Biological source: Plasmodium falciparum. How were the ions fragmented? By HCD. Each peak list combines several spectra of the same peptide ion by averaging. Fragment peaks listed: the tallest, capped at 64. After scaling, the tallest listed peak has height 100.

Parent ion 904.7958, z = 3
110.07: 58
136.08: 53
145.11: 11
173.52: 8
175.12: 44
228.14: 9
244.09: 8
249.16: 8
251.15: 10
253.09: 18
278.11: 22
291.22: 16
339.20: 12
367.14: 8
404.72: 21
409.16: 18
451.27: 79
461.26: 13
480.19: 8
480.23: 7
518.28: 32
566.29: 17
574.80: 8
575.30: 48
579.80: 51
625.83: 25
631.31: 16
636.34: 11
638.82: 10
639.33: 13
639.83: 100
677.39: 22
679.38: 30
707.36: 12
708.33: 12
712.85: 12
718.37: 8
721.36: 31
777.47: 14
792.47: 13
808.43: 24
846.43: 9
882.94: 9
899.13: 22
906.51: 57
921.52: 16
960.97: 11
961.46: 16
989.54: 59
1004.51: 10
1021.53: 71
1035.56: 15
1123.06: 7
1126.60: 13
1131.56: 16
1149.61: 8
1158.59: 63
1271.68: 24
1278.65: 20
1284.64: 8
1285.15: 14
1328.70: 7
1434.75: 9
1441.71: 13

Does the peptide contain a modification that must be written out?
Yes. Modification list: an iTRAQ 4-plex tag on the N-terminus and an iTRAQ 4-plex tag on K1.

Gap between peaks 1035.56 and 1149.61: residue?
Observed difference: 114.05. Matching residue: asparagine (N). Residue mass: 114.04.

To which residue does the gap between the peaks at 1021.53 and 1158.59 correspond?
Subtraction gives 137.06, which matches the residue mass of histidine (H) (137.06).

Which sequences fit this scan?
[iTRAQ4plex]-K[iTRAQ4plex]MEMLNNEYLHDNILDYIR [very high]

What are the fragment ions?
[(175.12, "y1"), (451.27, "y3"), (566.29, "y4"), (679.38, "y5"), (792.47, "y6"), (906.51, "y7"), (1021.53, "y8"), (1158.59, "y9"), (579.80, "y9++"), (1271.68, "y10"), (636.34, "y10++"), (1434.75, "y11"), (677.39, "b3"), (339.20, "b3++"), (808.43, "b4"), (404.72, "b4++"), (921.52, "b5"), (461.26, "b5++"), (1035.56, "b6"), (518.28, "b6++"), (1149.61, "b7"), (575.30, "b7++"), (1278.65, "b8"), (639.83, "b8++"), (1441.71, "b9"), (721.36, "b9++"), (846.43, "b11++"), (960.97, "b13++"), (1131.56, "b16++"), (1004.51, "y8-NH3"), (631.31, "b8-NH3++"), (712.85, "b9-NH3++"), (1123.06, "b16-NH3++"), (899.13, "prec-NH3+++"), (228.14, "internal-LN"), (244.09, "internal-NE"), (251.15, "internal-LH"), (253.09, "internal-HD"), (367.14, "internal-HDN"), (480.23, "internal-LHDN"), (110.07, "imm. H"), (136.08, "imm. Y"), (145.11, "intact tag"), (961.46, "b13++ 13C")]

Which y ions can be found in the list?
y1, y3, y4, y5, y6, y7, y8, y9, y10 and y11.

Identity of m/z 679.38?
Ion y5 is the peak at m/z 679.38: the last 5 residues (LDYIR), charge 1+.

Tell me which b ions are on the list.
b3, b4, b5, b6, b7, b8, b9, b11, b13 and b16.